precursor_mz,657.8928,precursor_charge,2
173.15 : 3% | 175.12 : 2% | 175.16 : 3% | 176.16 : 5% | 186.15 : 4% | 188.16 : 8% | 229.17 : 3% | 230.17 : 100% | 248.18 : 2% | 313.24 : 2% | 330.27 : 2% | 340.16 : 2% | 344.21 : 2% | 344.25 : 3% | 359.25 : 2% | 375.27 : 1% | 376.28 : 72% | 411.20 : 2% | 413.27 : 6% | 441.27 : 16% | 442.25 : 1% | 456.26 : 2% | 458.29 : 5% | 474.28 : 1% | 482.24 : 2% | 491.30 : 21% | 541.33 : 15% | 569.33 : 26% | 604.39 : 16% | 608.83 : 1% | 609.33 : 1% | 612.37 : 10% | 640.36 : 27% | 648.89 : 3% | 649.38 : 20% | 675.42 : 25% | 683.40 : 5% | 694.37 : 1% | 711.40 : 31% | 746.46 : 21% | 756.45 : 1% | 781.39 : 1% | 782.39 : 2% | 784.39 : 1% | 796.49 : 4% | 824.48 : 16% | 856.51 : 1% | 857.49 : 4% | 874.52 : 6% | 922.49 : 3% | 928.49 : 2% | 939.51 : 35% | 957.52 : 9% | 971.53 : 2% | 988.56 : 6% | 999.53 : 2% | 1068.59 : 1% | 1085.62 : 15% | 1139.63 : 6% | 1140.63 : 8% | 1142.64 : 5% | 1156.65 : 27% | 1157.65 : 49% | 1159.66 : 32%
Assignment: (+229.16)-PNQAAIDK(+229.16)
Chance of being right: 90%
Mods: a TMT 6/10/11-plex tag on the N-terminus and a TMT 6/10/11-plex tag on K8
Precursor error: +0.1 ppm
Intensity explained: 69%
Observed mass: 1313.771 Da
Peak annotations:
  230.17 intact tag
  359.25 y1-NH3
  376.28 y1
  413.27 a2
  441.27 b2
  474.28 y2-NH3
  491.30 y2
  541.33 a3
  569.33 b3
  604.39 y3
  612.37 a4
  640.36 b4
  648.89 prec-H2O^2+
  649.38 prec-NH3^2+
  675.42 y4
  683.40 a5
  694.37 b5-NH3
  711.40 b5
  746.46 y5
  796.49 a6
  824.48 b6
  856.51 y6-H2O
  857.49 y6-NH3
  874.52 y6
  922.49 b7-NH3
  939.51 b7
  971.53 y7-NH3
  988.56 y7

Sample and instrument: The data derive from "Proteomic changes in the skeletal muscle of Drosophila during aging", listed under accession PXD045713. The sample is from Drosophila melanogaster. The sample: run type: fraction series; strain: w1118; material: thorax (skeletal muscle), male; mixed conditions: age 1 week and 8 weeks; fraction: 14. Enzymatic digestion was performed using trypsin. How were the spectra acquired? On Orbitrap Fusion, using HCD.